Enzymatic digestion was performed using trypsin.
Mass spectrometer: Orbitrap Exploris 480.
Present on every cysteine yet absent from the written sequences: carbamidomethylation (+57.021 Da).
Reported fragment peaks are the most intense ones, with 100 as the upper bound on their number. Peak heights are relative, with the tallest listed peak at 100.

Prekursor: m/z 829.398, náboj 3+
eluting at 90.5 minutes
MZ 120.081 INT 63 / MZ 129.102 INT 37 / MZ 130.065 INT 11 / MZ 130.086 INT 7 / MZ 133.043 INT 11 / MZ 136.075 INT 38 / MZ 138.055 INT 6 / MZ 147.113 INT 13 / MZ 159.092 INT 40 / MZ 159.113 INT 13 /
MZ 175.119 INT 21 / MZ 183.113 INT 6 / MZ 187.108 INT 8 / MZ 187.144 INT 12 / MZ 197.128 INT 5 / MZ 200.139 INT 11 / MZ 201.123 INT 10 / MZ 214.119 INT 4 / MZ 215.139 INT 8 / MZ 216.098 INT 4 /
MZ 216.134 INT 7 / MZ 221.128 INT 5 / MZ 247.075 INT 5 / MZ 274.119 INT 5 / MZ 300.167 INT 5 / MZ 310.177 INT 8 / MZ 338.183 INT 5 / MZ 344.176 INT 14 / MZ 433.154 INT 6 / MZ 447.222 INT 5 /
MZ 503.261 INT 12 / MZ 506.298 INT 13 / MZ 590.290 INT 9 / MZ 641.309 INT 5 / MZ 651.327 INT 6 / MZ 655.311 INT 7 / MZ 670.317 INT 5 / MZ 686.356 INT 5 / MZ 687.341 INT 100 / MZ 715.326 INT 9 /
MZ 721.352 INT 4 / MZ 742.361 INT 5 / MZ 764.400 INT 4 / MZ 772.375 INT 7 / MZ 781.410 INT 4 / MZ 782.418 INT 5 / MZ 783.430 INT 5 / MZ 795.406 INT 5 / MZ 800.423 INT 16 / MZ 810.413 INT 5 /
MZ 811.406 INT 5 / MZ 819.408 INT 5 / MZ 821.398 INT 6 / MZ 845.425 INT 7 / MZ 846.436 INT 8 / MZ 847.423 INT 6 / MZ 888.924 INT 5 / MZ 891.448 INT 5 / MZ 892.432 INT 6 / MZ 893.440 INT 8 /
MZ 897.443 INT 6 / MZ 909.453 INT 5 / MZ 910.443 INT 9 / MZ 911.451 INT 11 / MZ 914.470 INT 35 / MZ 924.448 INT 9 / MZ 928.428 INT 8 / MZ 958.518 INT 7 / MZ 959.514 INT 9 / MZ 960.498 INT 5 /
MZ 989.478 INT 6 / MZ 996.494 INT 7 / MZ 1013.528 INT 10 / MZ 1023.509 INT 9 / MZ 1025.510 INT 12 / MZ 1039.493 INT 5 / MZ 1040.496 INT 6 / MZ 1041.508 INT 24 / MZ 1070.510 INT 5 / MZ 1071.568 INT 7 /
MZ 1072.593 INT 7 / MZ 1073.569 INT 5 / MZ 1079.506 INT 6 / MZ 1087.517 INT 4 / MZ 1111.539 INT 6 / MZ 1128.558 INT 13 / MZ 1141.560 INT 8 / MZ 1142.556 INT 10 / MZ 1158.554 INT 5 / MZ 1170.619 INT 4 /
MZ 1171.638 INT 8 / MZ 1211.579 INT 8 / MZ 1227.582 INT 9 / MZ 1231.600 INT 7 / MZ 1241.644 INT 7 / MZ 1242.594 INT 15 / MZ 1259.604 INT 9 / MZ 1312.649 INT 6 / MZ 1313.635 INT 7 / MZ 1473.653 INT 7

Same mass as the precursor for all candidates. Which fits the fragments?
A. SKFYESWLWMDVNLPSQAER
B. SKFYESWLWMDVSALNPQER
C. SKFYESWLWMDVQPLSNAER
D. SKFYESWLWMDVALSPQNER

SKFYESWLWMDVNLPSQAER (A). Matching b and y ions: 16 for A, 11 for B, 11 for C and 11 for D.

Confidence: firm
Ions assigned:
| m/z | ion |
|---|---|
| 120.081 | F immonium |
| 136.075 | Y immonium |
| 159.092 | W immonium |
| 175.119 | y1 |
| 214.119 | int. VN |
| 216.098 | int. SQ |
| 216.134 | b2 |
| 247.075 | int. MD |
| 274.119 | int. SW |
| 344.176 | y6 2+ |
| 433.154 | int. WMD |
| 503.261 | y4 |
| 590.290 | y5 |
| 655.311 | b5 |
| 670.317 | y6-NH3 |
| 687.341 | y6 |
| 782.418 | y7-H2O |
| 800.423 | y7 |
| 897.443 | y8-NH3 |
| 914.470 | y8 |
| 928.428 | b7 |
| 1013.528 | y9 |
| 1023.509 | b8-H2O |
| 1041.508 | b8 |
| 1111.539 | y10-NH3 |
| 1128.558 | y10 |
| 1227.582 | b9 |
| 1242.594 | y11-NH3 |
| 1259.604 | y11 |
| 1473.653 | b11 |